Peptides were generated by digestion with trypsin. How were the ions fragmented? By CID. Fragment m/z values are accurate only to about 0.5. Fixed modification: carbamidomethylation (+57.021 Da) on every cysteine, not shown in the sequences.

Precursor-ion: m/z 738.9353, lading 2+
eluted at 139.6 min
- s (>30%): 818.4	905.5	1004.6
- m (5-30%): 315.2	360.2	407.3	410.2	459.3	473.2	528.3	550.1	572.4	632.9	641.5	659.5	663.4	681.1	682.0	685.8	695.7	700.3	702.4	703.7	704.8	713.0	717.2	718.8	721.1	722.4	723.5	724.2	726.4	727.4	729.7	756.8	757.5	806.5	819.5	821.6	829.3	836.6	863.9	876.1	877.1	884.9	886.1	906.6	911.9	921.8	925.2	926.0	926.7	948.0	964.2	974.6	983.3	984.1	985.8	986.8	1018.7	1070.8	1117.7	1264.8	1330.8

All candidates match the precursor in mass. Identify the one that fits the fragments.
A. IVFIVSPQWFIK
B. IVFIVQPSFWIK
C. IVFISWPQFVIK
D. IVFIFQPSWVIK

Pick A, IVFIVSPQWFIK. Count of matched b and y ions: 18 for A, 12 for B, 9 for C and 9 for D.

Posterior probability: 0.99
Peak labels:
y3	407.3
y6	818.4
y7	905.5
y8	1004.6
y9	1117.7
y10	1264.8
y10(2+)	632.9
b3	360.2
b5	572.4
b6	659.5
b11	1330.8
b6-H2O	641.5
parent-H2O(2+)	729.7
y6 M+1	819.5
y7 M+1	906.6